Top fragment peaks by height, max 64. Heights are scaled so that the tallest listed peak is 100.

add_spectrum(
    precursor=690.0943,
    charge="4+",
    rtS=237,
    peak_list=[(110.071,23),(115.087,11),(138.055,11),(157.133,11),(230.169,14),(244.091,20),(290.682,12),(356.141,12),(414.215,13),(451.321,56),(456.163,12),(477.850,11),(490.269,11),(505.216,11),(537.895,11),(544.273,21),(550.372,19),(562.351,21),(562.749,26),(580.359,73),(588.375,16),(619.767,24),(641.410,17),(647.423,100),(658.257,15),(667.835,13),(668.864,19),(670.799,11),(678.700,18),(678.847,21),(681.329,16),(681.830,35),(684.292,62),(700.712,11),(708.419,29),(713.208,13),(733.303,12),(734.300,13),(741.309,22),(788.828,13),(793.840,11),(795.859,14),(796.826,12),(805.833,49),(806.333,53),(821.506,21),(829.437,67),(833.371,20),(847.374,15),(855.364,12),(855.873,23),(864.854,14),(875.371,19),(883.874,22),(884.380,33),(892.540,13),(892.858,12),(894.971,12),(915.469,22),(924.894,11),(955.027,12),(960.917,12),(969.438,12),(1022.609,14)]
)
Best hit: HIDC[Carbamidomethyl]AHVYQNENEVGVAIQEK[TMTpro] [99%]
Modifications: carbamidomethylation on C4 and a TMTpro tag on K21
Theoretical neutral mass: 2756.3513 Da
Error: -1.1 ppm
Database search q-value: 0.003
Protein: Aldo-keto reductase family 1 member B1 (AKR1B1, P15121)
Organism: Homo sapiens
Observed mass: 2756.348 Da
Order not fixed by the main ion series: H1-H6, Y8-Q9
Marked peaks: immonium H 110.071; y2++ 290.682; y1 451.321; y2-H2O 562.351; b9++ 562.749; y2 580.359; b10++ 619.767; b11++ 684.292; y3 708.419; b6 734.300; b12++ 741.309; b13-H2O++ 796.826; b13++ 805.833; b13++ iso1 806.333; y4 821.506; b7 833.371; b14++ 855.364; b14++ iso1 855.873; b15-NH3++ 875.371; b15++ 883.874; b15++ iso1 884.380; y5 892.540; b16-NH3++ 924.894

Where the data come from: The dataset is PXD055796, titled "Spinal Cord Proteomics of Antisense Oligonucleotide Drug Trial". The specimen is from Homo sapiens. Sample conditions: run type: fraction series; material: spinal cord tissue; extract: high-pH reversed-phase peptide fraction; fraction: 56. The protease used was trypsin. Acquisition details: instrument Orbitrap Astral, fragmentation HCD.